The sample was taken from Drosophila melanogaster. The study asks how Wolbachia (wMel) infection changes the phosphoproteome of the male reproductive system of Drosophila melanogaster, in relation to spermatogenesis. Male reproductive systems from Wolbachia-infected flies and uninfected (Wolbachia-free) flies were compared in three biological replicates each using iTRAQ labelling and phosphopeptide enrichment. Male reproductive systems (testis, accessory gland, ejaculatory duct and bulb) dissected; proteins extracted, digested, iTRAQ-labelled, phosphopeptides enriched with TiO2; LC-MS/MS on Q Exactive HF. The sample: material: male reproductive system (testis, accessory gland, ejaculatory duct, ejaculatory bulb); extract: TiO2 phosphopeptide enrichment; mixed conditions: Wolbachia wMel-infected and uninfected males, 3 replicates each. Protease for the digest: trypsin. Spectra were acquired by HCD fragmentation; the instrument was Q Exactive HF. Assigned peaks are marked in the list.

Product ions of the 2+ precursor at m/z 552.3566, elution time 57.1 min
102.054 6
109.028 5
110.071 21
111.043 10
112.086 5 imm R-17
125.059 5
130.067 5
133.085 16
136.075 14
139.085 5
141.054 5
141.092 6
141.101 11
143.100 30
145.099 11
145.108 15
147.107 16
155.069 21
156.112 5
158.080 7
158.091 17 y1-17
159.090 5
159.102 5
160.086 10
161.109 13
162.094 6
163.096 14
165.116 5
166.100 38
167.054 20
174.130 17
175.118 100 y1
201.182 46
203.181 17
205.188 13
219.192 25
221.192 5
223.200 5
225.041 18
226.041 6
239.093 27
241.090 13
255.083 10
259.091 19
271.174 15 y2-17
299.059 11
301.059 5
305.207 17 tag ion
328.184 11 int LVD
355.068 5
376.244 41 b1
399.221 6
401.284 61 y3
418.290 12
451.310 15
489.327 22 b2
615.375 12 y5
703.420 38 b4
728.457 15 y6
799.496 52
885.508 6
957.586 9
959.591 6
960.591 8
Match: (itraq8)-ALVDILR
Chance of being right: 75%